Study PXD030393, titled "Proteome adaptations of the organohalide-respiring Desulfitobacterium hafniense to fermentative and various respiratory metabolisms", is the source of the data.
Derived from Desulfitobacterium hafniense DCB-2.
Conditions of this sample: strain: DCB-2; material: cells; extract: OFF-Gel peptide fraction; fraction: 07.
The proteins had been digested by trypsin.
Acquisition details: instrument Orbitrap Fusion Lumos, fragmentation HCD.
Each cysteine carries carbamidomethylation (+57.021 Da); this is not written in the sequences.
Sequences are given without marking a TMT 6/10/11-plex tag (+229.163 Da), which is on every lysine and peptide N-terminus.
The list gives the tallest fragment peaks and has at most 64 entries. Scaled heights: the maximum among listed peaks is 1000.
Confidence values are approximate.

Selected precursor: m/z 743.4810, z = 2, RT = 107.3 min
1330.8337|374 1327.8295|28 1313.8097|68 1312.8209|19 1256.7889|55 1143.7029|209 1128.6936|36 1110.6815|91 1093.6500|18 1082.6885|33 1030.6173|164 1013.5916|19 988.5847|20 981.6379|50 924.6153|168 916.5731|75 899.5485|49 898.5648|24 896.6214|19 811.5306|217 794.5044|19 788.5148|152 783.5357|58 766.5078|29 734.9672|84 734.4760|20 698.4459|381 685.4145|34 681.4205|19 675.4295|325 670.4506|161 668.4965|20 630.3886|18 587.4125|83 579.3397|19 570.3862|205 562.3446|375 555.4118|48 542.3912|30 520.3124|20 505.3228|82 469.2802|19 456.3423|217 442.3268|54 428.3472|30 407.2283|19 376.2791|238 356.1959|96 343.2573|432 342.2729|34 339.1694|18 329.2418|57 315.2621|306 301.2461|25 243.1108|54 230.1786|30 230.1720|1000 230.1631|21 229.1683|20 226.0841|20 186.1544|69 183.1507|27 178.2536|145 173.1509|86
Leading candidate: ILNQILGEK (almost certain, 99%)
Modified residues: only the fixed ones
Chemical formula: C62[13C]8H122N14[15N]2O18
Mass error: +9.6 ppm
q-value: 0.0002
Protein: Uncharacterized protein (Dhaf_1436, B8FNW5)
Location: 63-71
Precursor neutral mass: 1484.947 Da
Peak assignments: 230.1720: cleaved tag, 243.1108: internal NQ, 315.2621: a1, 343.2573: b1, 356.1959: internal LNQ, 376.2791: y1, 428.3472: a2, 456.3423: b2, 469.2802: internal LNQI, 505.3228: y2, 542.3912: a3, 562.3446: y3, 570.3862: b3, 670.4506: a4, 675.4295: y4, 681.4205: b4-NH3, 698.4459: b4, 734.4760: prec-H2O++, 734.9672: prec-NH3++, 783.5357: a5, 788.5148: y5, 794.5044: b5-NH3, 811.5306: b5, 896.6214: a6, 898.5648: y6-H2O, 899.5485: y6-NH3, 916.5731: y6, 924.6153: b6, 981.6379: b7, 1013.5916: y7-NH3, 1030.6173: y7, 1082.6885: a8, 1093.6500: b8-NH3, 1110.6815: b8, 1143.7029: y8